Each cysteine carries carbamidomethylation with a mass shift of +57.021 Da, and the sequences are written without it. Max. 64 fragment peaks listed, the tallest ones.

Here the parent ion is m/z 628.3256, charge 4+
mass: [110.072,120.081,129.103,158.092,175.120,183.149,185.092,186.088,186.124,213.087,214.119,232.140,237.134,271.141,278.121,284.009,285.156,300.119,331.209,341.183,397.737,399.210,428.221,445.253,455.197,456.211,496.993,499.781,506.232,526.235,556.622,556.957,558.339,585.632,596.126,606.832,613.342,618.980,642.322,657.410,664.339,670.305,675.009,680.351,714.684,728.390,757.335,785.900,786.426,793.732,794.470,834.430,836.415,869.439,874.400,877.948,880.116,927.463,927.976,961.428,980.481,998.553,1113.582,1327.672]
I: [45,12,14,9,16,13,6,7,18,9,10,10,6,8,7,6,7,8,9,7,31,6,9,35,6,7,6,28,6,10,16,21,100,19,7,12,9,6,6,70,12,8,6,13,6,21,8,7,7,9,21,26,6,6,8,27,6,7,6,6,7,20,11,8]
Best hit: (+42.01)-RICNAVSPDKDVDGFHVINVGR (90%)
Mods: acetylation on the N-terminus; Matched intensity: 80%; Source protein: Bifunctional methylenetetrahydrofolate dehydrogenase/cyclohydrolase, mitochondrial (MTHFD2, P13995); Protein positions: 143-164; Organism: Homo sapiens; Observed mass: 2509.273 Da
Peak identities:
imm. H: 110.072
imm. F: 120.081
y1-NH3: 158.092
y1: 175.120
internal-SP: 185.092
internal-NA: 186.088
internal-NV-CO: 186.124
internal-PD: 213.087
internal-NV: 214.119
y2: 232.140
internal-HV: 237.134
internal-NVG: 271.141
internal-NAV: 285.156
internal-SPD: 300.119
y3: 331.209
internal-PDK: 341.183
y7++: 397.737
y4-NH3: 428.221
y4: 445.253
internal-PDKD: 456.211
y9++: 499.781
y15+++: 556.622
y15+++ isotope: 556.957
y5: 558.339
y16+++: 585.632
y11++: 606.832
y6: 657.410
y12++: 664.339
internal-PDKDVD: 670.305
y19+++: 680.351
y13++: 728.390
y14++: 785.900
y7: 794.470
y15++: 834.430
y16-NH3++: 869.439
y16++: 877.948
y9: 998.553
y10: 1113.582
y12: 1327.672

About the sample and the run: Taxon: Homo sapiens. The digest was prepared with trypsin. Fragmentation technique: HCD.